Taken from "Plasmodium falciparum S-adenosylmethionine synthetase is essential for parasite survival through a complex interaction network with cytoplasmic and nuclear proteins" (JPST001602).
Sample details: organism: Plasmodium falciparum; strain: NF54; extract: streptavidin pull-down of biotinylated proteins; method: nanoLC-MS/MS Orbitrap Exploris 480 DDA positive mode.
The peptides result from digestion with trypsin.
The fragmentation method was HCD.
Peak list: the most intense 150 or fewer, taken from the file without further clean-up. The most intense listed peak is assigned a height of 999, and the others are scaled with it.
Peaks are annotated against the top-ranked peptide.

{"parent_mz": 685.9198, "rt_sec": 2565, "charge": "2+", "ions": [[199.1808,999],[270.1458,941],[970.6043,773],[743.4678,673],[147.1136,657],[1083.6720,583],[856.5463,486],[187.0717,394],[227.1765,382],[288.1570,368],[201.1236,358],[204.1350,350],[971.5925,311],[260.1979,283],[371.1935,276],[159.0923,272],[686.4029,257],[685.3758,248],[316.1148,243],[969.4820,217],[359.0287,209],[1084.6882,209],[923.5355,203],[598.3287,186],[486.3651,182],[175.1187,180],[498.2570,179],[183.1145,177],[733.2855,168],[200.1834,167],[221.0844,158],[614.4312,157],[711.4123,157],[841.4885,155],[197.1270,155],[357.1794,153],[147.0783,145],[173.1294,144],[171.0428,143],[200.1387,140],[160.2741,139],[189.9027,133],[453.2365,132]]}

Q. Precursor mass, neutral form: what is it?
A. The neutral mass is 1369.825 Da, from (m/z − 1.00728) × 2.

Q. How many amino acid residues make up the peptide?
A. The peptide is 12 residues long.

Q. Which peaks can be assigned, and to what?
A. a2+ 147.0783, y1+ 147.1136, internal-SI-CO 173.1294, internal-SI-H2O 183.1145, internal-IL-CO 199.1808, internal-IL-CO isotope 200.1834, internal-SI 201.1236, internal-IL 227.1765, y2+ 260.1979, b3-H2O+ 270.1458, b3+ 288.1570, internal-NIE 357.1794, internal-IEQ 371.1935, y4+ 486.3651, b5-NH3+ 498.2570, y5+ 614.4312, y6+ 743.4678, y7+ 856.5463, y8+ 970.6043, y9+ 1083.6720

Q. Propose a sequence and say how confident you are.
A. {"SSILNIEQIILK": "secure, 99%"}

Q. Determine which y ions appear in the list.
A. y1, y2, y4, y5, y6, y7, y8 and y9.